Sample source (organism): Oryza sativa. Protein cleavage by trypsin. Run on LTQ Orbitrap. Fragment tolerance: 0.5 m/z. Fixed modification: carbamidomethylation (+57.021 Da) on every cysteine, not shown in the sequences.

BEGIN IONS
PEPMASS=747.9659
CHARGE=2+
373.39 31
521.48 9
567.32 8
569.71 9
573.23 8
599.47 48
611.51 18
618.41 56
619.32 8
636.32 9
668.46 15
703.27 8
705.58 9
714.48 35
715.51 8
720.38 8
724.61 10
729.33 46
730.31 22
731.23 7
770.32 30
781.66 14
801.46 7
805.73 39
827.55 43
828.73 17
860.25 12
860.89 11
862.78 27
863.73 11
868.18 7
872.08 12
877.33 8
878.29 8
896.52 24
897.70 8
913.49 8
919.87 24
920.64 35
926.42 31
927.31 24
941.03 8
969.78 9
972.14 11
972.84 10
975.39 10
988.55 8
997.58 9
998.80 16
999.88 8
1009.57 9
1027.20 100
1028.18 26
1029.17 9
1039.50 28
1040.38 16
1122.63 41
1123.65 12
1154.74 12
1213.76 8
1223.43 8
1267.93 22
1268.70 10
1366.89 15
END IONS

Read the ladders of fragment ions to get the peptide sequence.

Since the precursor at m/z 747.9659 has charge 2+, its neutral mass is 1493.917 Da.

With water plus a proton (19.018) as the starting point, the y ladder from the C-terminus reads:
y? 373.39: +354.37 = a stretch that the mass alone does not identify
y? 599.47: +226.08 = a mass that would fit E + P, or L/I + L/I
y? 714.48: +115.01 = D
y? 827.55: +113.07 = L/I
y? 926.42: +98.87 = V
y? 1039.50: +113.08 = L/I
y? 1154.74: +115.24 = D
y? 1267.93: +113.19 = L/I
y? 1366.89: +98.96 = V
Subtracting the last y ion from MH+: 128.03 = K/Q

b series, read from the N-terminus, starting from a proton (1.007):
b? 668.46: +667.45 = a stretch that the mass alone does not identify
b? 781.66: +113.20 = L/I
b? 896.52: +114.86 = D
b? 1009.57: +113.05 = L/I
b? 1122.63: +113.06 = L/I
From the end of the b ladder to the whole peptide (MH+, less water): 354.28 = a stretch that the mass alone does not identify

Reading, N- to C-terminus: (K/Q)VLDLVLDLL<gap 354.37> (unresolved stretches are given as masses). L = Leu or Ile.

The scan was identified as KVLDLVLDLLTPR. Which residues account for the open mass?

The gap of 354.37 is TPR, calculated 354.202.
The peptide's calculated mass is 1493.918 Da.

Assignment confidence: 99%
Fragment matches:
| m/z | ion |
|---|---|
| 373.39 | y3 |
| 599.47 | y5 |
| 668.46 | b6 |
| 714.48 | y6 |
| 715.51 | y6 13C |
| 781.66 | b7 |
| 827.55 | y7 |
| 828.73 | y7 13C |
| 896.52 | b8 |
| 897.70 | b8 13C |
| 926.42 | y8 |
| 1009.57 | b9 |
| 1039.50 | y9 |
| 1040.38 | y9 13C |
| 1122.63 | b10 |
| 1123.65 | b10 13C |
| 1154.74 | y10 |
| 1267.93 | y11 |
| 1366.89 | y12 |